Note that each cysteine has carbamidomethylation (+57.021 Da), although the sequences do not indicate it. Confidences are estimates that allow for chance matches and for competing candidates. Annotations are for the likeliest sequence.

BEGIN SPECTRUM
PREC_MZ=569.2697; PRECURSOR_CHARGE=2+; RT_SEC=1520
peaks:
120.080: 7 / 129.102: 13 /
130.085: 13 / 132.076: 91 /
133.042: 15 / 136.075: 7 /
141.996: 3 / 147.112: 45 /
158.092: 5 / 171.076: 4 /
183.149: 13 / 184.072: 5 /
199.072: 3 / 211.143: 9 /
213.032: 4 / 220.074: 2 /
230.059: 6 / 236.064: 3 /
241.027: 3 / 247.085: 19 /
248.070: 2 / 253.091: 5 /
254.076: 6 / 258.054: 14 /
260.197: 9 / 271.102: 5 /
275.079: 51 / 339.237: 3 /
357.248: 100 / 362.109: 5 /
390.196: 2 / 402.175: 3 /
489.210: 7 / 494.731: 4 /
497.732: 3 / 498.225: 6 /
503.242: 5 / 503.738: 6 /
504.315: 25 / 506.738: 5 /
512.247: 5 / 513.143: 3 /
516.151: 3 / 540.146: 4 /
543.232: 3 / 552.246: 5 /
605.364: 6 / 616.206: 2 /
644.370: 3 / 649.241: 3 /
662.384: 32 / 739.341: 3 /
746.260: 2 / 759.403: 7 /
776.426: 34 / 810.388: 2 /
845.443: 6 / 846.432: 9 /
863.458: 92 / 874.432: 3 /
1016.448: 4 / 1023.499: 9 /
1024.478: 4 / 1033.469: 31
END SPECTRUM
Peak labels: 120.080 immonium F, 129.102 y1-H2O, 130.085 y1-NH3, 133.042 immonium C(cam), 147.112 y1, 183.149 int(PI-CO), 211.143 int(PI), 220.074 int(CS-CO), 230.059 int(CS-H2O), 247.085 a2, 248.070 int(CS), 258.054 b2-NH3, 260.197 y2, 275.079 b2, 339.237 y3-H2O, 357.248 y3, 362.109 b3, 503.242 y9-H2O++, 503.738 y9-NH3++, 504.315 y4, 512.247 y9++, 516.151 b5-NH3, 605.364 y5, 616.206 b6-H2O, 644.370 y6-H2O, 662.384 y6, 759.403 y7-NH3, 776.426 y7, 845.443 y8-H2O, 846.432 y8-NH3, 863.458 y8
Best match: NCSNGTFPIK
Estimated confidence: 0.99
Lower-ranked matches: none
Modifications: only the fixed ones; Error: -3.2 ppm; Source protein: Eukaryotic translation initiation factor 2 subunit 1 (eif-2alpha, Q9BKU3); Residues: 213-222; Taxon: Caenorhabditis elegans

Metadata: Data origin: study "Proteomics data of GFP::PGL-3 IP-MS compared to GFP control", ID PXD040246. Species sampled: Caenorhabditis elegans. Embryo extracts incubated with GFP-Trap beads, washed, boiled in SDS buffer, SDS-PAGE and in-gel digestion; nanoLC (C18, 73-min gradient) on Orbitrap Exploris 480 with FAIMS Pro (CV -45/-65), DDA, label-free quantification. Sample details: material: embryos; treatment: heat stress (26 °C); extract: GFP-Trap immunoprecipitation. The enzyme used for digestion was trypsin. MS2 spectra: HCD, acquired on Orbitrap Exploris 480.